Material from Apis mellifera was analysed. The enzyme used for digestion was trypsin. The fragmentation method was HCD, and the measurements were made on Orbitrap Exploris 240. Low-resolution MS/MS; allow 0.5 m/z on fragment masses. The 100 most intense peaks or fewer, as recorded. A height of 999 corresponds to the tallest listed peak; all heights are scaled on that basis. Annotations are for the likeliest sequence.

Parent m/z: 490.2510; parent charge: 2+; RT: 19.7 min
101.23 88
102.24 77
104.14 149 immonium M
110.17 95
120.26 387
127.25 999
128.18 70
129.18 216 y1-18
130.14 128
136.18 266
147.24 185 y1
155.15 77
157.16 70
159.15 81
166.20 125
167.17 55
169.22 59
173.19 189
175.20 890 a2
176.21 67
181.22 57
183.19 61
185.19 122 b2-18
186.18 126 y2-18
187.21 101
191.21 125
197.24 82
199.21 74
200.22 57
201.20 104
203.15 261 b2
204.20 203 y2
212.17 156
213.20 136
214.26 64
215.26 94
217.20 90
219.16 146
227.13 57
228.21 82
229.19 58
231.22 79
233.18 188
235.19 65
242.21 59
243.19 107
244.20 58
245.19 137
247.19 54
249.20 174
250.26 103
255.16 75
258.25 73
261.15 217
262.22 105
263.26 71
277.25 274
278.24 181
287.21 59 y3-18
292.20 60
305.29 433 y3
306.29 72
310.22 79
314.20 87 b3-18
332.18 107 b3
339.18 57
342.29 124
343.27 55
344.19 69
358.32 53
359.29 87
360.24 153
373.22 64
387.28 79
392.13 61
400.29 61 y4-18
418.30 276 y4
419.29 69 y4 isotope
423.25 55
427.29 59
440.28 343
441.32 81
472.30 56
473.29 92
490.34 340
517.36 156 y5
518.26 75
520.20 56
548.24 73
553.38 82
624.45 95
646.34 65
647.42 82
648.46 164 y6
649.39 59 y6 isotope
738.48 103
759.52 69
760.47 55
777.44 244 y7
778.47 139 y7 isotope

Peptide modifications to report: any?
No, none.

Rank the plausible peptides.
AMEMVLTGK
Reliability: very high, 99%
Alternatives: nothing close

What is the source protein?
Probable enoyl-CoA hydratase, mitochondrial (409150, A0A7M7G0I9), residues 193 to 201.

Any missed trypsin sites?
No missed cleavages.

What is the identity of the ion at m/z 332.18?
The peak at m/z 332.18 is b3: the first 3 residues (AME), charge 1+.